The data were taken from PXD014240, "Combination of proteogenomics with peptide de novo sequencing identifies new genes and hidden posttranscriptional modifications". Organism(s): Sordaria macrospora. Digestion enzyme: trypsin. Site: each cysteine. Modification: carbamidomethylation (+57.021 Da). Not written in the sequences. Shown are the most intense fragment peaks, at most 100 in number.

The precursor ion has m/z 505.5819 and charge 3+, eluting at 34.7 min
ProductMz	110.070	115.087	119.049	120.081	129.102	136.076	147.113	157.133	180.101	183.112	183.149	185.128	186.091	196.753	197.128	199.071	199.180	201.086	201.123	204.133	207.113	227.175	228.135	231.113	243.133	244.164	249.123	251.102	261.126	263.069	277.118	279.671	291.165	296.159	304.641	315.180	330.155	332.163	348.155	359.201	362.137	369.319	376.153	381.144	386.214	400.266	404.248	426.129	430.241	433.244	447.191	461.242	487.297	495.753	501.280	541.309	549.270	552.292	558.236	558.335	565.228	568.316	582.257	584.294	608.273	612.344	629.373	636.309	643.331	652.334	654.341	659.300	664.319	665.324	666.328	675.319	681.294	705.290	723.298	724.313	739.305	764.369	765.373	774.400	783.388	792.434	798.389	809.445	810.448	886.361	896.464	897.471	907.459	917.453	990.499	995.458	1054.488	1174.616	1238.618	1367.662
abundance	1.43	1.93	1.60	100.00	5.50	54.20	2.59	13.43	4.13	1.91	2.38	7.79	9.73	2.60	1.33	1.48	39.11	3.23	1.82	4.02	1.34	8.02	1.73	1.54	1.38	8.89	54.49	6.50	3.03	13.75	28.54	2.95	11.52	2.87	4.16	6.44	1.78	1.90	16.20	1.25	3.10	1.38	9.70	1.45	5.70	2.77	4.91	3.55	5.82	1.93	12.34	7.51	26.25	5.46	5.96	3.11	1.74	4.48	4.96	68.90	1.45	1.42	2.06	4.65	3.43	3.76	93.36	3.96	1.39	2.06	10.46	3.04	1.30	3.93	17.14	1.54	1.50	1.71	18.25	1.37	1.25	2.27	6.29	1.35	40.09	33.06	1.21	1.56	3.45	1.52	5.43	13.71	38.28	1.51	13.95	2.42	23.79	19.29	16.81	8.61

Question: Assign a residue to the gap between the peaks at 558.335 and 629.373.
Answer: The spacing comes out at 71.038. That corresponds to alanine (A), residue mass 71.037.

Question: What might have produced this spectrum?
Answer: FEALM(+15.99)DYAASRPK [0.99]

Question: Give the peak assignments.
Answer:
  120.081 imm(F)
  129.102 y1-H2O
  136.076 imm(Y)
  147.113 y1
  157.133 internal-AL-CO
  185.128 internal-AL
  201.086 internal-EA
  244.164 y2
  249.123 a2
  261.126 internal-LM(+15.99)
  263.069 internal-M(+15.99)D
  277.118 b2
  279.671 y5++
  332.163 internal-ALM(+15.99)
  348.155 b3
  376.153 internal-LM(+15.99)D
  386.214 internal-AASR
  400.266 y3
  426.129 internal-M(+15.99)DY
  433.244 a4
  447.191 internal-ALM(+15.99)D
  461.242 b4
  487.297 y4
  541.309 y5-NH3
  552.292 y10-CH4SO++
  558.335 y5
  584.294 y10++
  608.273 b5
  612.344 y6-NH3
  629.373 y6
  659.300 b6-CH4SO
  705.290 b6-H2O
  723.298 b6
  792.434 y7
  886.361 b7
  907.459 y8
  990.499 y9-CH4SO
  1054.488 y9
  1174.616 y11-CH4SO
  1238.618 y11
  1367.662 y12

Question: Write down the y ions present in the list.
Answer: y1, y2, y3, y4, y5, y6, y7, y8, y9, y10, y11 and y12.

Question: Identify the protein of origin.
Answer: Citrate synthase (SMACR_05990, A0A8S8ZT26), residues 361 to 373.

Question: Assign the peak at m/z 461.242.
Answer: The peak at m/z 461.242 is b4: the first 4 residues (FEAL), charge 1+.

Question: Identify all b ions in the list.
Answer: b2, b3, b4, b5, b6 and b7.